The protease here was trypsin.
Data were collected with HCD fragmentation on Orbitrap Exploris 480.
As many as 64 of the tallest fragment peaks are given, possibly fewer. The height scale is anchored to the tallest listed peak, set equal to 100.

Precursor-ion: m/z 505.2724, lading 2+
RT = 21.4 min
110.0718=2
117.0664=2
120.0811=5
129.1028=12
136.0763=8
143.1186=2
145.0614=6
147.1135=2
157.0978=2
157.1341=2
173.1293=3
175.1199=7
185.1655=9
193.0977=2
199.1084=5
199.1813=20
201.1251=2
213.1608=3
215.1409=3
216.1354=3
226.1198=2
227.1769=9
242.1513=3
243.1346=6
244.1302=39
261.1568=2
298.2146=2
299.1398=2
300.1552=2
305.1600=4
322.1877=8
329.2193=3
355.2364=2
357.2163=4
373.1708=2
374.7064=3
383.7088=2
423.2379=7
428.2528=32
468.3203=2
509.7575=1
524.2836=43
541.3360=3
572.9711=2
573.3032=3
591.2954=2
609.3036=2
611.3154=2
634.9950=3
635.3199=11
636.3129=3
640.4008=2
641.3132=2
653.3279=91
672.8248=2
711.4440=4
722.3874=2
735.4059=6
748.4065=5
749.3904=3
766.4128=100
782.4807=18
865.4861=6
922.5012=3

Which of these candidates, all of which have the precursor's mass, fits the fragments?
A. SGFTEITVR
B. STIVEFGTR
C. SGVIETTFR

C. Series b and y, matched ions: 4 for A, 3 for B and 12 for C.

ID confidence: 99%
Annotated peaks:
mz,ion
766.4128,y6+
653.3279,y5+
524.2836,y4+
244.1302,b3+
129.1028,int. GV-CO
635.3199,y5-H2O+
185.1655,int. VI-CO
322.1877,y2+
175.1199,y1+
423.2379,y3+
865.4861,y7+
243.1346,int. IE
145.0614,b2+
120.0811,F immonium
748.4065,y6-H2O+
357.2163,b4+
305.1600,y2-NH3+
922.5012,y8+
215.1409,int. IE-CO
216.1354,a3+
329.2193,a4+
374.7064,y6-H2O++
749.3904,y6-NH3+
213.1608,int. VI
117.0664,a2+
383.7088,y6++
226.1198,b3-H2O+
157.0978,int. GV
Likely co-fragmented peptide: IIAAVIPPSK (2+, m/z 504.83): y1+ 147.1135, b2+ 227.1769, b3+ 298.2146, y4+ 428.2528, b5+ 468.3203, y5+ 541.3360, y7+ 711.4440, y8+ 782.4807